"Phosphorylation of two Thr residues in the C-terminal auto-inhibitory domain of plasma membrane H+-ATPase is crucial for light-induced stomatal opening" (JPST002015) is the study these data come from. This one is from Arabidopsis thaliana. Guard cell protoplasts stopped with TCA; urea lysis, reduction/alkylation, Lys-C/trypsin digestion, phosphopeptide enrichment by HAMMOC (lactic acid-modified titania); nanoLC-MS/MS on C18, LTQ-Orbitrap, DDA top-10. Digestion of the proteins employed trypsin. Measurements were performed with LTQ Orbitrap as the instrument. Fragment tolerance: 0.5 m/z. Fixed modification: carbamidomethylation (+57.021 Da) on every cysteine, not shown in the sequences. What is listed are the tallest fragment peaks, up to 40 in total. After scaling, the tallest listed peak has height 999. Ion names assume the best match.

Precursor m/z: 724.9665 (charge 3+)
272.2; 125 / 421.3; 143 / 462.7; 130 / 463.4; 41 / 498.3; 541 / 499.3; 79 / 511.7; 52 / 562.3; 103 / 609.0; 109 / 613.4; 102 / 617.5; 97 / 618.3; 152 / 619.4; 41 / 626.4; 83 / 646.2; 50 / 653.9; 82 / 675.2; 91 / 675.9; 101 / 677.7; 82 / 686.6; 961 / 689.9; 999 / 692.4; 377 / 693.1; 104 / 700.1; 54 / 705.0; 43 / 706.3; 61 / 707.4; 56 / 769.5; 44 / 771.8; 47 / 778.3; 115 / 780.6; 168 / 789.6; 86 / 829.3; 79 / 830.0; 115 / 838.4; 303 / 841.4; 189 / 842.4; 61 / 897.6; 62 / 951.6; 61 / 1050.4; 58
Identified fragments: y4 = 498.3; precursor-H3PO4+++ = 692.4; b14++ = 838.4; y7 = 841.4; b5 = 618.3; y7++ = 421.3; y8-H3PO4++ = 462.7; y2 = 272.2; y13++ = 778.3; y9++ = 562.3; y5 = 613.4; b14-H3PO4++ = 789.6; b14-H2O++ = 829.3; y4 13C = 499.3; y7 13C = 842.4; b9 = 1050.4; y8++ = 511.7; y11++ = 646.2; b13-H2O++ = 771.8; y13-H2O++ = 769.5; b5 13C = 619.4
Candidate: GFYLHPS(+79.97)PATT(+79.97)PMDPEPR (85%); else something unlisted (15%)
Elemental formula: C91H135N23O33P2S; Theoretical neutral mass: 2171.8789 Da; Backbone bonds with an ion: 8 of 17; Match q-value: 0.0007